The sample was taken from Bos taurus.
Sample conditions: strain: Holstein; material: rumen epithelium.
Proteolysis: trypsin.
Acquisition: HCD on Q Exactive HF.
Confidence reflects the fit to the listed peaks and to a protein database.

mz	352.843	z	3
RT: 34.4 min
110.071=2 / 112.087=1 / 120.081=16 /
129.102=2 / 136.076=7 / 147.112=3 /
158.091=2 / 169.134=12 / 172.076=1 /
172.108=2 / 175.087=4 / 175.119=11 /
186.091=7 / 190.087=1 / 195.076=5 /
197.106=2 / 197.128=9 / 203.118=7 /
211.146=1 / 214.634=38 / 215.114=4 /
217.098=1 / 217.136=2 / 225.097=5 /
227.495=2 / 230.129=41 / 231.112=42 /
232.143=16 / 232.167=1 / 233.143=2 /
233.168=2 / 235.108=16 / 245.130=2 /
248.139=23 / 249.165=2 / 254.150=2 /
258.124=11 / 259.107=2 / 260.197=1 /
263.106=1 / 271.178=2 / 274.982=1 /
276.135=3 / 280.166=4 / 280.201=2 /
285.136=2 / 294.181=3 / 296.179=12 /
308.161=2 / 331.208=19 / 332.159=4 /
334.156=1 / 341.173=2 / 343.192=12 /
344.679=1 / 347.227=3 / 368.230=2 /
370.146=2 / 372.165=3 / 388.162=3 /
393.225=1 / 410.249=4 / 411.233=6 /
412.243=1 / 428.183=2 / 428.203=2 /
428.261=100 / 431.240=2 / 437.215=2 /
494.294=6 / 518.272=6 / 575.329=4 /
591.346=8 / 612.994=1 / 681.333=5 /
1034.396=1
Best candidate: DFLYSHFK (strong)
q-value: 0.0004
Source protein: Leukotriene A-4 hydrolase (LTA4H, Q3SZH7)
Residues: 427-434
Species: Bos taurus
Measured neutral mass: 1055.507 Da
Order not fixed by the main ion series: D1-F2
Peaks accounted for: 120.08 imm(F); 235.11 a2; 136.08 imm(Y); 518.27 y4; 681.33 y5; 147.11 y1; 294.18 y2; 129.10 y1-H2O; 431.24 y3; 110.07 imm(H); 341.17 y5++; 263.11 b2